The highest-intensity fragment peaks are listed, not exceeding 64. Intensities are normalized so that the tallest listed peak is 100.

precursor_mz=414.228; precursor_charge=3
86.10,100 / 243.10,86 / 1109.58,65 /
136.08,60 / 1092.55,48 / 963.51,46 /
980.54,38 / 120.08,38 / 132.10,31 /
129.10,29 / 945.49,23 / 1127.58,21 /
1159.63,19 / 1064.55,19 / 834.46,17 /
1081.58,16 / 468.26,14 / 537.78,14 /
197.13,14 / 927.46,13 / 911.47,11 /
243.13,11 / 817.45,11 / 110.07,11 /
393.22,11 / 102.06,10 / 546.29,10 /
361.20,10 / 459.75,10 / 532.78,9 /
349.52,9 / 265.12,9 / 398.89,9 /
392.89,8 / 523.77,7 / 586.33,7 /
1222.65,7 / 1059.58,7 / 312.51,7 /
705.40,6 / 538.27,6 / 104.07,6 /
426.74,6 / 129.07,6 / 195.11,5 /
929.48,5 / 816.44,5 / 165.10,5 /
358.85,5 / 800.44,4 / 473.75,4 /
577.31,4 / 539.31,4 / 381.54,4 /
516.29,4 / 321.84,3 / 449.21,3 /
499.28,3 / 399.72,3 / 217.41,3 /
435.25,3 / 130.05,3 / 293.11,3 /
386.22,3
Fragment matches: 132.10 = y1 +I; 539.31 = y8(2+); 293.11 = b2 +YE; 449.21 = b3 +R; 577.31 = b4 +K; 705.40 = b5 +K; 426.74 = b6(2+) +F; 980.54 = b7 +Q; 1109.58 = b8 +E; 243.13 = y2-H2O; 834.46 = b6-H2O; 963.51 = b7-NH3; 1092.55 = b8-NH3; 546.29 = b8-H2O(2+); 265.12 = a2; 1081.58 = a8; 86.10 = immonium L/I; 102.06 = immonium E; 120.08 = immonium F; 136.08 = immonium Y
Peptide: YERKKFQEI
How sure: 0.99
Molecular formula: C57H89N15O16; Theoretical neutral mass: 1239.6612 Da; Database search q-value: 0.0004; Organism: Homo sapiens; Measured neutral mass: 1239.662 Da; Residues the ladder does not order: none

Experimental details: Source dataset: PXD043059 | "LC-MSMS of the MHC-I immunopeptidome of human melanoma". The sample under study is from Homo sapiens. Conditions of this sample: extract: MHC class I immunoprecipitated peptides. Peptides analyzed as is, no protease digest. Spectra from orbitrap.